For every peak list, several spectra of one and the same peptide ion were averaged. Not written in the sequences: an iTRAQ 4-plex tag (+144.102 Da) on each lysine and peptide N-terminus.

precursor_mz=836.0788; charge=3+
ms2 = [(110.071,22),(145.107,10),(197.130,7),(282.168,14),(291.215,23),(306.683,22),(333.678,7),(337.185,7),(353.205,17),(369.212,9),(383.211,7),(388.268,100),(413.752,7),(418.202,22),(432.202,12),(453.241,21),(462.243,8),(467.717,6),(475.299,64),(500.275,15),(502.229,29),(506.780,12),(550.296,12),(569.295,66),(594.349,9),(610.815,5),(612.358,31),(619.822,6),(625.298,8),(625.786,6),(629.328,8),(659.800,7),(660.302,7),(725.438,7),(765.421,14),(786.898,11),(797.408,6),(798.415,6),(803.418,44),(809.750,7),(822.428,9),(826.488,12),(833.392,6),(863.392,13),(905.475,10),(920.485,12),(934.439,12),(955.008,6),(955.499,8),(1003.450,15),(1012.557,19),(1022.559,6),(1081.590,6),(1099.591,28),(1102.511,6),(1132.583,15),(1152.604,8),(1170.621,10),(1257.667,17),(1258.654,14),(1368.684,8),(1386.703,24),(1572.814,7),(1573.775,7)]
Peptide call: HAFS[+79.9663]PVASVESASGETLHSPK (99%)
PTMs: phosphorylation on S4; Elemental formula: C101[13C]6H169N28[15N]2O37P; Monoisotopic mass: 2505.2145 Da; Backbone bonds with an ion: 17 of 20; Taxon: Mus musculus; Residues whose order the peaks leave open: P5-V6, S8-V9, G14-E15
Ions assigned: immonium H = 110.071, whole tag = 145.107, int(PV) = 197.130, b1 = 282.168, y1 = 291.215, y4^2+ = 306.683, b5-98^2+ = 333.678, b2 = 353.205, b6-98^2+ = 383.211, y2 = 388.268, y6^2+ = 413.752, b6^2+ = 432.202, b8-98^2+ = 462.243, b7^2+ = 467.717, y3 = 475.299, b3 = 500.275, b8-18^2+ = 502.229, y8^2+ = 506.780, y9^2+ = 550.296, b4-98 = 569.295, y4-18 = 594.349, y4 = 612.358, b11-98^2+ = 619.822, b10^2+ = 625.298, y11^2+ = 629.328, b11-18^2+ = 659.800, b11-18^2+ 13C = 660.302, y5 = 725.438, b6-98 = 765.421, y14^2+ = 786.898, prec-98^3+ = 803.418, y15^2+ = 822.428, y6 = 826.488, b6 = 863.392, y17^2+ = 920.485, b7 = 934.439, y18-98^2+ = 955.008, y18-98^2+ 13C = 955.499, b8-18 = 1003.450, y8 = 1012.557, b9-98 = 1022.559, y9-18 = 1081.590, y9 = 1099.591, b9-18 = 1102.511, y10-18 = 1152.604, y10 = 1170.621, y11 = 1257.667, y11 13C = 1258.654, y12-18 = 1368.684, y12 = 1386.703, y14 = 1572.814

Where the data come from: Origin (species): Mus musculus. The method of fragmentation was HCD.